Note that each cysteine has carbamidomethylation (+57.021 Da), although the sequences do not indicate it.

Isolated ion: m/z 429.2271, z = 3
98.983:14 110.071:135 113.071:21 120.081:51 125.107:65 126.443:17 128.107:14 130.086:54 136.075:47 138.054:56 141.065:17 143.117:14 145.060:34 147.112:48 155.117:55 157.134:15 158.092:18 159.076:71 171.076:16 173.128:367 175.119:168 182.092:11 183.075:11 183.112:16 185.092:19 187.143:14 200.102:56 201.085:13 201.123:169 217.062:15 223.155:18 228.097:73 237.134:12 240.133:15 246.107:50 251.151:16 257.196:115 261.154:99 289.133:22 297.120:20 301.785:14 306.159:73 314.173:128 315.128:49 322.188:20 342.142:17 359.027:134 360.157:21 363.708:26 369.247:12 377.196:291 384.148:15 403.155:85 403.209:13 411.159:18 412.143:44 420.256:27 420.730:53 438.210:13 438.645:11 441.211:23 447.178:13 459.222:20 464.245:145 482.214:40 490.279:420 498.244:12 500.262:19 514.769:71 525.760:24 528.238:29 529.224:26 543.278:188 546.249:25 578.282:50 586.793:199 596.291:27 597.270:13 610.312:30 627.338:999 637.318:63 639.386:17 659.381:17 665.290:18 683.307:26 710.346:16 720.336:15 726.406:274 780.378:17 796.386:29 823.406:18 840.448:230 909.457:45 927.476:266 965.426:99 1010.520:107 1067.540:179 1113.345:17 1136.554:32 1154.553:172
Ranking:
* LSGTSNVHLAMR [almost certain]
Calculated mass: 1284.6609 Da
Mass error: -1.1 ppm
Intensity explained: 70%
Backbone bonds with an ion: 11 of 11
Organism: Sordaria macrospora
Residues the ladder does not order: none
Labelled peaks: y1 175.12 | y2 306.16 | y3 377.20 | y4 490.28 | y5 627.34 | y5^2 314.17 | y6 726.41 | y6^2 363.71 | y7 840.45 | y7^2 420.73 | y8 927.48 | y8^2 464.25 | y9^2 514.77 | y10^2 543.28 | y11^2 586.79 | b2 201.12 | b8 796.39 | y1-NH3 158.09 | y2-NH3 289.13 | y5-NH3 610.31 | y9-H2O 1010.52 | y10-H2O 1067.54 | y11-NH3^2 578.28 | b2-H2O 183.11 | b3-H2O 240.13 | a2 173.13 | int GT-H2O 141.07 | int SG 145.06 | int GT 159.08 | int HL-CO 223.16 | int SGT-H2O 228.10 | int VH 237.13 | int SGT 246.11 | int HL 251.15 | int HLA 322.19 | int SNVH 438.21 | imm H 110.07

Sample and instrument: The sample analysed here came from Sordaria macrospora. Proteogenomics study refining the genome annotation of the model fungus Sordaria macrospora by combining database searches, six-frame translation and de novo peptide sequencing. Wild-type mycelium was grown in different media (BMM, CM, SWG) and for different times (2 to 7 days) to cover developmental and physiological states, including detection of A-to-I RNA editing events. Sample details: strain: R19027 (wild type); genotype: wild type; genome: PRJNA391581; material: mycelium; time: 7 days; medium: BMM liquid medium; method: trypsin digestion, pH 8. The digest was prepared with trypsin.